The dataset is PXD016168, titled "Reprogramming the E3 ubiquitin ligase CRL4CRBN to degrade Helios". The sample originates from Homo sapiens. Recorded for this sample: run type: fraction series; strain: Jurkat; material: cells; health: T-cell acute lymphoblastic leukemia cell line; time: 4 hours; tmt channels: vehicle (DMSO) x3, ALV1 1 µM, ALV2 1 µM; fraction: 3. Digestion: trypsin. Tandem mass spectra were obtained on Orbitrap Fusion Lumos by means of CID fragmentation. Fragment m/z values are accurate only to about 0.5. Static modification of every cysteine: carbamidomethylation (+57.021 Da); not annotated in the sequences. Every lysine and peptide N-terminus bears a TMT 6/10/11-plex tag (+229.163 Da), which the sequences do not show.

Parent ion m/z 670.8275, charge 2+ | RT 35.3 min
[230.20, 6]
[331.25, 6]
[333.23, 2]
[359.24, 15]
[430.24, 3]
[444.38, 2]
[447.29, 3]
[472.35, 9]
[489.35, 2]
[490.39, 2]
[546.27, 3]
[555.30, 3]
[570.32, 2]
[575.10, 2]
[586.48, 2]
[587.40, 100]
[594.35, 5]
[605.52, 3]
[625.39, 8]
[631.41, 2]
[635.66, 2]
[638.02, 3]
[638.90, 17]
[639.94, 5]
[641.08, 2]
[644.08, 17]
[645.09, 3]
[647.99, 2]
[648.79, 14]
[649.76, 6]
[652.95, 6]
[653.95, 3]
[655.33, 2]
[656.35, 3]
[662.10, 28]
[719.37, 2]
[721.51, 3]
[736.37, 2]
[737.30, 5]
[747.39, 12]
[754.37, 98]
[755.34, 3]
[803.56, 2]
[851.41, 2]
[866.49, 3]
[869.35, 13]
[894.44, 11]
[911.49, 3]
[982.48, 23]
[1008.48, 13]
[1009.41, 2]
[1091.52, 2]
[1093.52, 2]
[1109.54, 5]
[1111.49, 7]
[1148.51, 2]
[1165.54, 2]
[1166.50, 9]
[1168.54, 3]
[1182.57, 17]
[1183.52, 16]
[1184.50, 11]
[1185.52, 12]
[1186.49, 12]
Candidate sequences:
- ELDCFNTGR, probability 0.99
Modifications: only the fixed ones | Formula: C53[13C]4H90N15[15N]O19S | Error: +0.8 ppm | Intensity explained: 64% | Cleavages seen: 8 of 8 | Source protein: BCLAF1 and THRAP3 family member 3 (BCLAF3, A2AJT9) | Measured neutral mass: 1339.640 Da
Peak assignments: 331.25 -> a1, 333.23 -> y3, 359.24 -> b1, 430.24 -> y4-NH3, 444.38 -> a2, 447.29 -> y4, 472.35 -> b2, 587.40 -> b3, 594.35 -> y5, 662.10 -> p-H2O++, 719.37 -> a4, 736.37 -> y6-H2O, 737.30 -> y6-NH3, 747.39 -> b4, 754.37 -> y6, 755.34 -> y6 M+1, 851.41 -> y7-H2O, 866.49 -> a5, 869.35 -> y7, 894.44 -> b5, 982.48 -> y8, 1008.48 -> b6, 1009.41 -> b6 M+1, 1091.52 -> b7-H2O, 1109.54 -> b7, 1148.51 -> b8-H2O, 1166.50 -> b8